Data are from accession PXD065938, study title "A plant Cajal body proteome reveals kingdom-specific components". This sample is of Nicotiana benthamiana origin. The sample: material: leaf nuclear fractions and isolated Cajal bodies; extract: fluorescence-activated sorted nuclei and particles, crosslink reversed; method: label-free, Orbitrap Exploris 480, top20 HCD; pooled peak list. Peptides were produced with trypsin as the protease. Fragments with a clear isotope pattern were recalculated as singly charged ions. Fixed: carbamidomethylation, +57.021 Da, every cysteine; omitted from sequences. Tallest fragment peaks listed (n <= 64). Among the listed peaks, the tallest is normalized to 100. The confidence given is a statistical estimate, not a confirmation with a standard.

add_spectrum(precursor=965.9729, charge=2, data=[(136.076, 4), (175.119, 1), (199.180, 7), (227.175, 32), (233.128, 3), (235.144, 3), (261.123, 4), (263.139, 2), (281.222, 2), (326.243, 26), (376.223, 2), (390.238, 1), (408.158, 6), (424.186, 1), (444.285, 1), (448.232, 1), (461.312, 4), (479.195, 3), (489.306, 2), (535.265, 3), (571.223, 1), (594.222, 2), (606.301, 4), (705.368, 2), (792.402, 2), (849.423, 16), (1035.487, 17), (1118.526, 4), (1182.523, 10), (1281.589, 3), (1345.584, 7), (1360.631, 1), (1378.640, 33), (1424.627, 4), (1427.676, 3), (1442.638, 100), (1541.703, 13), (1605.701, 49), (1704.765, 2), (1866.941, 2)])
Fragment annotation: 175.119: y1, 448.232: y3, 535.265: y4, 606.301: y5, 705.368: y6, 792.402: y7, 849.423: y8, 1035.487: y10, 1182.523: y11, 1345.584: y12, 1442.638: y13, 1605.701: y14, 1704.765: y15, 227.175: b2, 326.243: b3, 489.306: b4, 1118.526: y11-CH4SO, 1281.589: y12-CH4SO, 1378.640: y13-CH4SO, 1424.627: y13-H2O, 1541.703: y14-CH4SO, 199.180: a2, 461.312: a4, 233.128: int(YP-CO), 235.144: int(VY-CO), 261.123: int(YP), 263.139: int(VY), 376.223: int(LVY), 408.158: int(PYM(+15.99)), 424.186: int(YPY), 479.195: int(PYM(+15.99)A), 571.223: int(YPYM(+15.99)), 594.222: int(PYM(+15.99)AN(+0.98)), 136.076: Y immonium
Shortlist:
- LLVYPYM(+15.99)AN(+0.98)GSVASCLR 0.98
Molecular formula: C85H135N21O26S2; Theoretical neutral mass: 1929.9329 Da; Share of listed intensity explained: 97%; Cleavages seen: 13 of 16